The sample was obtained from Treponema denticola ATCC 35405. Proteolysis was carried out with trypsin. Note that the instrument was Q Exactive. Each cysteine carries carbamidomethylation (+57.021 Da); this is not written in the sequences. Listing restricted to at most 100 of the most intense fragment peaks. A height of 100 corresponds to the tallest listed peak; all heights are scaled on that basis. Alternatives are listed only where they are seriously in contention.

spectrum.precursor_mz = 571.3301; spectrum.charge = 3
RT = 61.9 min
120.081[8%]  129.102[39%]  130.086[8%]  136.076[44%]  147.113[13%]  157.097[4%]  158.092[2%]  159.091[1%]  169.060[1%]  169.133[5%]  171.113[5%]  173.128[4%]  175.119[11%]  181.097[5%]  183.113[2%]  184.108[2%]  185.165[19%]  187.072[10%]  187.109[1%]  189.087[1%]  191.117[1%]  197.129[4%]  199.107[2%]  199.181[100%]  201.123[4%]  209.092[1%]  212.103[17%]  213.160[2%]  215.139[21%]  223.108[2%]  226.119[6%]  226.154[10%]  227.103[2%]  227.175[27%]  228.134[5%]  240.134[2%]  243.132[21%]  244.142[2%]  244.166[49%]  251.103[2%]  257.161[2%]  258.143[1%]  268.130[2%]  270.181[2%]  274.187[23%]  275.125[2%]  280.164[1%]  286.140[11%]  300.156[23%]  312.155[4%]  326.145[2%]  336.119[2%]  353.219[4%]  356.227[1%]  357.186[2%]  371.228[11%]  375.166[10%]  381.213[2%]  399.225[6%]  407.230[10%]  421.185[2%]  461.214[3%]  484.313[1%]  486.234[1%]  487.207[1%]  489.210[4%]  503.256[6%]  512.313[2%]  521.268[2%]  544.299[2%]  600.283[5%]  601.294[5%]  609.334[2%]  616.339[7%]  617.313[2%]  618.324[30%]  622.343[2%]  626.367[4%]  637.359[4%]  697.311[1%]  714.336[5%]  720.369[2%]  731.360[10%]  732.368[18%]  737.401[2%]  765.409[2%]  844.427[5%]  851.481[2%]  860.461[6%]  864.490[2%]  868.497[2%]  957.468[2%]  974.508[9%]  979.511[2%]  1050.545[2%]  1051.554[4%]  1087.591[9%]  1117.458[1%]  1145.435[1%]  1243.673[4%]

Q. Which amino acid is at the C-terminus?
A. Lysine (K).

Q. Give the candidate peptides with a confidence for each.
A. {"LILEGVLNKNPNYPK": "99%"}

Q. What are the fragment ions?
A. 129.102: y1-H2O, 130.086: y1-NH3, 136.076: imm(Y), 147.113: y1, 157.097: int. GV, 169.060: int. EG-H2O, 184.108: int. NP-CO, 185.165: int. VL-CO, 187.072: int. EG, 199.181: a2, 212.103: int. NP, 213.160: int. VL, 215.139: int. LE-CO, 226.154: y2-H2O, 227.175: b2, 228.134: int. LN, 243.132: int. LE, 244.166: y2, 268.130: int. EGV-H2O, 270.181: int. GVL, 286.140: int. EGV, 300.156: int. LEG, 326.145: int. NPN, 356.227: int. LNK, 357.186: int. NKN, 375.166: int. PNY, 399.225: int. LEGV, 407.230: y3, 489.210: int. NPNY, 521.268: y4, 544.299: y9^2, 601.294: y5-NH3, 618.324: y5, 622.343: y11^2, 732.368: y6, 860.461: y7, 974.508: y8, 1087.591: y9, 1243.673: y11

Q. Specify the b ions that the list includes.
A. b2.